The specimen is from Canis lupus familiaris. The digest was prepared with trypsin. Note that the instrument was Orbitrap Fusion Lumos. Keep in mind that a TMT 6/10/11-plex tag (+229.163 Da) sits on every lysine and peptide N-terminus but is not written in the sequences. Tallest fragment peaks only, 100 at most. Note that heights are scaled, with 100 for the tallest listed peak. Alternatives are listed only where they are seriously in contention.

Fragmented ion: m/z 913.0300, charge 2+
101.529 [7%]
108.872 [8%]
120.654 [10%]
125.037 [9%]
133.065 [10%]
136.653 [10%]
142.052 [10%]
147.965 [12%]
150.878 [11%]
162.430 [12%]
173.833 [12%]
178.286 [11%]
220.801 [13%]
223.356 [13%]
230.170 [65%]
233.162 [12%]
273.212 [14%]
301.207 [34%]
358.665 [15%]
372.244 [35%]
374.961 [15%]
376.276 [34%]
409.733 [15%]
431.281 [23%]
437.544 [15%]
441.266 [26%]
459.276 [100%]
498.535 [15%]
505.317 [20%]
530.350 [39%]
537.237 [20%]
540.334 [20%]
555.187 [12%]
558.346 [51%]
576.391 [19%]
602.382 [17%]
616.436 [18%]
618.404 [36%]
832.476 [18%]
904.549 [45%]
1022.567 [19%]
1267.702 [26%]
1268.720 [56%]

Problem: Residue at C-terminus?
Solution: K, that is, lysine.

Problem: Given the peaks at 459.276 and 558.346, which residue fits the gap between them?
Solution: A difference of 99.070 is observed; it matches valine (V), residue mass 99.068.

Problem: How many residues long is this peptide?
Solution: The peptide is 12 residues long.

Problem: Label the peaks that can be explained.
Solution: [(376.276, "y1 +K"), (505.317, "y2 +E"), (618.404, "y3 +L"), (1267.702, "y8"), (301.207, "b1 +A"), (372.244, "b2 +A"), (459.276, "b3 +S"), (558.346, "b4 +V"), (441.266, "b3-H2O"), (540.334, "b4-H2O"), (273.212, "a1"), (431.281, "a3"), (530.350, "a4"), (537.237, "internal PYFE"), (230.170, "intact tag")]

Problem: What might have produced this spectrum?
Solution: AASVPYFEILEK
Confidence: 0.99

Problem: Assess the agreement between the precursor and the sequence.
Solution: Calculation gives m/z 913.0292, hence an error of +0.9 ppm.

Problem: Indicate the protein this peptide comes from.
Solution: Gamma-tubulin complex component (LOC119877704, A0A8P0TGR8), residues 388 to 399; the same sequence is also encoded elsewhere (other genes: 5).